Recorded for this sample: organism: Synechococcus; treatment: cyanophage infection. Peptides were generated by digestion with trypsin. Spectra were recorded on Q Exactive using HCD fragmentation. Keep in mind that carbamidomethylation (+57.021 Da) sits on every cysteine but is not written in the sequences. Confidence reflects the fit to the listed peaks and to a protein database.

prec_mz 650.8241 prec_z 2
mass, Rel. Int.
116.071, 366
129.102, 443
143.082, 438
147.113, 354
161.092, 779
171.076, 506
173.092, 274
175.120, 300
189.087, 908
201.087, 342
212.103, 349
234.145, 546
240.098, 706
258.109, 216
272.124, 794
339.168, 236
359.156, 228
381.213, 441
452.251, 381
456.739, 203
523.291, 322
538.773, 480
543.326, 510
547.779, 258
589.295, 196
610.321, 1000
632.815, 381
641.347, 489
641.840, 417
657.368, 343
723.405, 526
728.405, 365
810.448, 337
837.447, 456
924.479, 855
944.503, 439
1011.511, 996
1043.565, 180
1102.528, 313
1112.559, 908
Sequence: STTSSNLSAAFSK
Match probability: 99%
Elemental formula: C54H89N15O22
Calculated mass: 1299.6307 Da
Precursor error: +2.3 ppm
Measured neutral mass: 1299.634 Da
Explained peaks:
mz,ion
129.102,y1-H2O
143.082,AA internal
147.113,y1
161.092,a2
171.076,b2-H2O
189.087,b2
234.145,y2
272.124,b3-H2O
359.156,b4-H2O
381.213,y3
452.251,y4
523.291,y5
547.779,y11-H2O^2
610.321,y6
723.405,y7
837.447,y8
924.479,y9
1011.511,y10
1112.559,y11